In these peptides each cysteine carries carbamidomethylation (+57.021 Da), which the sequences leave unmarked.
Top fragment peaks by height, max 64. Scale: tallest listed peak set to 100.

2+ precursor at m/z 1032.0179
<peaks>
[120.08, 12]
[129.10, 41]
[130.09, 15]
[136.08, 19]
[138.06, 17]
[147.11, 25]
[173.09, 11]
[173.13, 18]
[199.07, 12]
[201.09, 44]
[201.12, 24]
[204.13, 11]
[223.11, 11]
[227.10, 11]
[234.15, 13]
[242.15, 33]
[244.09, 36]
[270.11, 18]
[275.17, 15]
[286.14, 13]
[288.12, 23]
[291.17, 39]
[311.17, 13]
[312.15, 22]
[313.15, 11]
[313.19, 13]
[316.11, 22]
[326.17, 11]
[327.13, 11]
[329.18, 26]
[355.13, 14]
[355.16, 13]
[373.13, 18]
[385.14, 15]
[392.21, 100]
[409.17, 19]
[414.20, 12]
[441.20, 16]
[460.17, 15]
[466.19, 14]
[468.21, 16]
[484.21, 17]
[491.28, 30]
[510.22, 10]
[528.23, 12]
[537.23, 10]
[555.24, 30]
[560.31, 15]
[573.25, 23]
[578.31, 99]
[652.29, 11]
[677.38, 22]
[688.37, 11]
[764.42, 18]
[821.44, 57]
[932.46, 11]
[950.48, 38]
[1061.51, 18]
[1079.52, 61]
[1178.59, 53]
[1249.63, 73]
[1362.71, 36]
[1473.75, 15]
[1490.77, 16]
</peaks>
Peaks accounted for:
147.11  y1+ +K
234.15  y2+ +S
291.17  y3+ +G
392.21  y4+ +T
491.28  y5+ +V
578.31  y6+ +S
677.38  y7+ +V
764.42  y8+ +S
821.44  y9+ +G
950.48  y10+ +E
1079.52  y11+ +E
1178.59  y12+ +V
1249.63  y13+ +A
1362.71  y14+ +L
1490.77  y15+ +Q
244.09  b3+ +GDA
373.13  b4+ +E
460.17  b5+ +S
573.25  b6+ +L
129.10  y1-H2O+
130.09  y1-NH3+
560.31  y6-H2O+
932.46  y10-H2O+
1061.51  y11-H2O+
1473.75  y15-NH3+
355.13  b4-H2O+
555.24  b6-H2O+
173.09  AE-CO internal
173.13  SL-CO internal
201.09  AE internal
201.12  SL internal
242.15  LQ internal
270.11  AES-H2O internal
288.12  AES internal
311.17  SLQ-H2O internal
313.19  QLA internal
316.11  DAE internal
329.18  SLQ internal
Best hit: GDAESLQLAVEEGSVSVTGSK
How sure: 90%
Mods: none | Molecular formula: C85H143N23O36 | Bond coverage: 18 of 20 | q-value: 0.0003 | Protein: FecR protein domain-containing protein (TDE_1985, Q73L80) | Position in protein: 166-186 | Precursor neutral mass: 2062.021 Da | Residues the ladder does not order: G1-A3

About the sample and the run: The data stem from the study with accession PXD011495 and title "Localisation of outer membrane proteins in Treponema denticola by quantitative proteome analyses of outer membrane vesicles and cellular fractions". Sampled organism(s): Treponema denticola ATCC 35405. The sample: strain: ATCC 35405. Digest: trypsin. Setup: Q Exactive, HCD.